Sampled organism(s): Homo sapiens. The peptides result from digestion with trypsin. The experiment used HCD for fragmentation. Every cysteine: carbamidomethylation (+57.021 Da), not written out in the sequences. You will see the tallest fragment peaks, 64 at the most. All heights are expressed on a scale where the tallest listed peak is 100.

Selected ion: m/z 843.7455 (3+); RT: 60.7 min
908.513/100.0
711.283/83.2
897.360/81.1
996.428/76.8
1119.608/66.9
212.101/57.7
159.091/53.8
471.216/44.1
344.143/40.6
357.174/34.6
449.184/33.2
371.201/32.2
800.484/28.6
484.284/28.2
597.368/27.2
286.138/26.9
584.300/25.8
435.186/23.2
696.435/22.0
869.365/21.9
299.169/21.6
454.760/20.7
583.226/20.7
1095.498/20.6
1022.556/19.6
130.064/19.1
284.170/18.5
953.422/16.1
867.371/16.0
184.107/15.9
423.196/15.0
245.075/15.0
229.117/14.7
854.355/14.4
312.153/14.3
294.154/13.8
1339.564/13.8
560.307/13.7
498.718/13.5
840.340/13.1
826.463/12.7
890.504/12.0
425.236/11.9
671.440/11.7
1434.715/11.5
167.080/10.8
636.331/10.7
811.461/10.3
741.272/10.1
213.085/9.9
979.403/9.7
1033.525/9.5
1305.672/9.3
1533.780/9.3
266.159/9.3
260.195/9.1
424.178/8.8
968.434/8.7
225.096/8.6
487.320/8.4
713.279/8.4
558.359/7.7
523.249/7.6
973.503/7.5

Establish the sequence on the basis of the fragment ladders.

The precursor ion at m/z 843.7455 carries charge 3+, so its neutral mass is 2528.215 Da.

y fragments, read from the C-terminus, starting with one water and one proton (19.018):
y2 284.170: +265.152 = perhaps H + K (order unknown)
y3 371.201: +87.031 = S
y4 484.284: +113.083 = L/I
y5 597.368: +113.084 = L/I
y6 696.435: +99.067 = V
y7 811.461: +115.026 = D
y8 908.513: +97.052 = P
y9 1022.556: +114.043 = N
y10 1119.608: +97.052 = P
y? 1305.672: +186.064 = perhaps W, or A + D, or E + G (order unknown)
y? 1434.715: +129.043 = E
y? 1533.780: +99.065 = V
MH+ exceeds the last y ion by 995.44, corresponding to a gap (residues unknown)

b ladder, read from the N-terminal end, beginning with a proton (1.007):
b2 294.154: +293.147 = perhaps H + R (order unknown)
b3 423.196: +129.042 = E
b4 583.226: +160.030 = C(+57.02)
b5 711.283: +128.057 = Q
b6 897.360: +186.077 = W
b7 996.428: +99.068 = V
b8 1095.498: +99.070 = V
b10 1339.564: +244.066 = perhaps D + E (order unknown)

b 1339.564 plus y 1305.672 differs from the neutral mass plus two protons by 115.01 = D
b 1339.564 plus y 1119.608 differs from the neutral mass plus two protons by 71.06 = A

These singly charged ions give only part of the sequence: <gap 293.147>ECQWVVEDAPNPDVLLS<gap 265.152>. Any L could be I.

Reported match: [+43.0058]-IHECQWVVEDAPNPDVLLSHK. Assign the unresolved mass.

The gap of 293.147 is [+43.0058]-IH, calculated 293.149.
The gap of 265.152 is HK, calculated 265.154.
The peptide's calculated mass is 2528.212 Da.

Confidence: almost certain
What each peak is: {"immonium W": 159.091, "b3(2+)": 212.101, "internal-PD": 213.085, "internal-SH": 225.096, "internal-VE": 229.117, "internal-ED": 245.075, "a2": 266.159, "y2": 284.170, "b2": 294.154, "internal-PDV": 312.153, "internal-VED": 344.143, "y3": 371.201, "b3": 423.196, "internal-PNPD": 424.178, "internal-PDVL": 425.236, "b6(2+)": 449.184, "y8(2+)": 454.760, "y4": 484.284, "b7(2+)": 498.718, "internal-PNPDV": 523.249, "y10(2+)": 560.307, "b4": 583.226, "y5": 597.368, "internal-PNPDVL": 636.331, "y6": 696.435, "b5": 711.283, "y7": 811.461, "a6": 869.365, "y8-H2O": 890.504, "b6": 897.360, "y8": 908.513, "a7": 968.434, "b7-NH3": 979.403, "b7": 996.428, "y9": 1022.556, "b8": 1095.498, "y10": 1119.608, "y12": 1305.672, "b10": 1339.564, "y13": 1434.715, "y14": 1533.780}